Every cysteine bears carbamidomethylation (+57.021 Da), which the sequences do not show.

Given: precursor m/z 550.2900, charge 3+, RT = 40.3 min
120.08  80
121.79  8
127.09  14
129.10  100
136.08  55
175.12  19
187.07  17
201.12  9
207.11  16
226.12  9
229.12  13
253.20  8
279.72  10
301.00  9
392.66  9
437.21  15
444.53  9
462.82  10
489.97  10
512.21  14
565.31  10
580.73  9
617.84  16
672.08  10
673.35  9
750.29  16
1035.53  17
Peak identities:
mz,ion
175.12,y1+ +R
437.21,y3+ +FD
565.31,y4+ +K
1035.53,y8+
617.84,y10++ +AK
187.07,b2+ +GE
673.35,y11-H2O++
120.08,immonium F
Interpretation: GEVEAKVEELKFDR (probable, 90%)
Chemical formula: C72H117N19O25 | Precursor error: +0.8 ppm | Explained intensity: 35% | Bonds covered: 6 of 13 | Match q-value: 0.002 | Taxon: Homo sapiens | Neutral mass: 1647.848 Da

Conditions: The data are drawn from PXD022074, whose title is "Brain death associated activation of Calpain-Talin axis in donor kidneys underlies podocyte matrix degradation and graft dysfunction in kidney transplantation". The sample originates from Homo sapiens. Conditions of this sample: run type: fraction series; material: kidney cortex biopsy, pooled; fraction: gel slice 18. Proteins were subjected to digestion with trypsin. Note that the instrument was Q Exactive HF.